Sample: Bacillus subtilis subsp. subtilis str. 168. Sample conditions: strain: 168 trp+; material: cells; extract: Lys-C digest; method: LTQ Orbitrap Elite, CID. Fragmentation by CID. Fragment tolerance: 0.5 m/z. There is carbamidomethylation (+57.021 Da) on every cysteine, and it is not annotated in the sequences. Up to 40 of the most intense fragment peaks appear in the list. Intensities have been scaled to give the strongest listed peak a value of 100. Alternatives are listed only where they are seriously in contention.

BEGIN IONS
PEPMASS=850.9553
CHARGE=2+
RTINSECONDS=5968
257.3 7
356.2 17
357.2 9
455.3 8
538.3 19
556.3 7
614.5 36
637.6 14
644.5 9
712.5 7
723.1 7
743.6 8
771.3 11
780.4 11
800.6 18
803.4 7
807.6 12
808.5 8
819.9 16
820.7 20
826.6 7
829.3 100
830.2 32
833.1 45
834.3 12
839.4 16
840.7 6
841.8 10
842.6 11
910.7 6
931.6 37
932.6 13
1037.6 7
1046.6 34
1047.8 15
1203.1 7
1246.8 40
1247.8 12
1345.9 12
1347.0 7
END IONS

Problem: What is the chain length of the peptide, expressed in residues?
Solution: Its length is 15 residues.

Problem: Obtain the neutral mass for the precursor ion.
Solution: The neutral mass is 1699.896 Da, from (m/z − 1.00728) × 2.

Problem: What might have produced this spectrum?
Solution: (carb)-VNVVTVDMGEPRLTK
ID confidence: 85%
Also possible: something else (15%)

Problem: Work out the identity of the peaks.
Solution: {"257.3": "b2", "356.2": "b3", "455.3": "b4", "538.3": "b5-18", "556.3": "b5", "614.5": "y5", "637.6": "b6-18", "723.1": "y13^2", "743.6": "y6", "780.4": "y14^2", "800.6": "y7", "931.6": "y8", "932.6": "y8 iso1", "1046.6": "y9", "1047.8": "y9 iso1", "1246.8": "y11", "1247.8": "y11 iso1", "1345.9": "y12", "1347.0": "y12 iso1"}